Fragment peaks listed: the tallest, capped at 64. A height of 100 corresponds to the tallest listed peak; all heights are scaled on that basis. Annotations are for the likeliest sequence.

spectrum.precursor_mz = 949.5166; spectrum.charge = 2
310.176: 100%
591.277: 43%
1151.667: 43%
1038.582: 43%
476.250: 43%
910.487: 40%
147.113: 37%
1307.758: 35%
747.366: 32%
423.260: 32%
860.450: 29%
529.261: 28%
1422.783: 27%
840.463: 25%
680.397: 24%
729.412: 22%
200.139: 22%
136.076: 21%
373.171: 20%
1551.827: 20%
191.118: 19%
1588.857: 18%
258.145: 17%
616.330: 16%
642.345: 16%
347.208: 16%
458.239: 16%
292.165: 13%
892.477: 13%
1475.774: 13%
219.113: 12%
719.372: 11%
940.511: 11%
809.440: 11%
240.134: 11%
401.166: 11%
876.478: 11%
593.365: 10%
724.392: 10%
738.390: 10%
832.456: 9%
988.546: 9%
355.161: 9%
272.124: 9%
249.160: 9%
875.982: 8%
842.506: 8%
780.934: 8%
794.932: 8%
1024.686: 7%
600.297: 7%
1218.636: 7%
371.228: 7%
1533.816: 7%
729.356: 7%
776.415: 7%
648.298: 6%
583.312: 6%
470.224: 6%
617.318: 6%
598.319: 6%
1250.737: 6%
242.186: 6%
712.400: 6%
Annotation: 310.176 -> y2, 591.277 -> b5, 1151.667 -> y10, 1038.582 -> y9, 476.250 -> b4, 910.487 -> y8, 147.113 -> y1, 1307.758 -> y12, 747.366 -> b7, 423.260 -> y3, 860.450 -> b8, 1422.783 -> y13, 840.463 -> y15(2+), 680.397 -> y6, 200.139 -> int(AK), 136.076 -> Y immonium, 373.171 -> int(KED), 1551.827 -> y14, 191.118 -> a2, 1588.857 -> b15, 258.145 -> int(KE), 347.208 -> b3, 458.239 -> b4-18, 292.165 -> y2-18, 892.477 -> y8-18, 1475.774 -> b14, 219.113 -> b2, 719.372 -> a7, 940.511 -> prec-18(2+), 809.440 -> y7, 240.134 -> int(KE-18), 401.166 -> int(EDGV), 876.478 -> y16(2+) M+1, 593.365 -> y5, 738.390 -> b14(2+), 832.456 -> a8, 988.546 -> b9, 355.161 -> int(KED-18), 272.124 -> int(DGV), 875.982 -> y16(2+), 794.932 -> b15(2+), 1218.636 -> b11, 371.228 -> int(SGLL), 1533.816 -> y14-18, 729.356 -> b7-18, 776.415 -> y14(2+), 648.298 -> b6, 1250.737 -> y11, 242.186 -> int(IK)
Peptide call: FAKEDGVIKTESGLLYK, confident
PTMs: none
Chemical formula: C87H140N20O27
Theoretical neutral mass: 1897.0197 Da
Precursor mass error: -0.5 ppm
Backbone bonds with an ion: 15 of 16
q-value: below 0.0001
Organism: Aliivibrio salmonicida
Order taken from the database: G13-L14

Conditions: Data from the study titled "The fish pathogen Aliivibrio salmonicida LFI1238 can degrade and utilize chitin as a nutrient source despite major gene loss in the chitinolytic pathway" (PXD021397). The sample derives from Aliivibrio salmonicida LFI1238. Sample details: strain: LFI1238; medium: minimal medium with 1% beta-chitin as sole carbon source; time: mid-exponential phase. The protease here was trypsin. Instrument: Q Exactive (fragmentation by HCD).